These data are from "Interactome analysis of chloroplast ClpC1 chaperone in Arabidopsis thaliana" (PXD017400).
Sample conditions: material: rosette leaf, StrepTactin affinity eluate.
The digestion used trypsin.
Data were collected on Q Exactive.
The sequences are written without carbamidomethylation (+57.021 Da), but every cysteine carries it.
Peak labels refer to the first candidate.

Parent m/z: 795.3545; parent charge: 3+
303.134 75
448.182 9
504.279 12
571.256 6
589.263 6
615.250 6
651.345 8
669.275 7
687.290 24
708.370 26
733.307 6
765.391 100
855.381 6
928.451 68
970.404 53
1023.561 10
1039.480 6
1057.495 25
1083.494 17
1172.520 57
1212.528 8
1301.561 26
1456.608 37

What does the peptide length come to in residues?
A total of 20 residues.

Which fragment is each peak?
{"y4": 504.279, "y5 +F": 651.345, "y6 +G": 708.370, "y7 +G": 765.391, "y8 +Y": 928.451, "y9 +E": 1057.495, "y10 +D": 1172.520, "y11 +E": 1301.561, "b5": 687.290, "b7 +PA": 855.381, "b8 +D": 970.404, "b9 +L": 1083.494, "b10 +E": 1212.528, "b12 +DE": 1456.608, "y9-H2O": 1039.480, "b5-H2O": 669.275}

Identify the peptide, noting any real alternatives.
FHWDTPADLEDEYGGFLSER
Estimated probability: 0.99

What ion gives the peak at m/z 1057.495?
The peak at m/z 1057.495 is assigned to y9, which represents the last 9 residues (EYGGFLSER), charge 1+.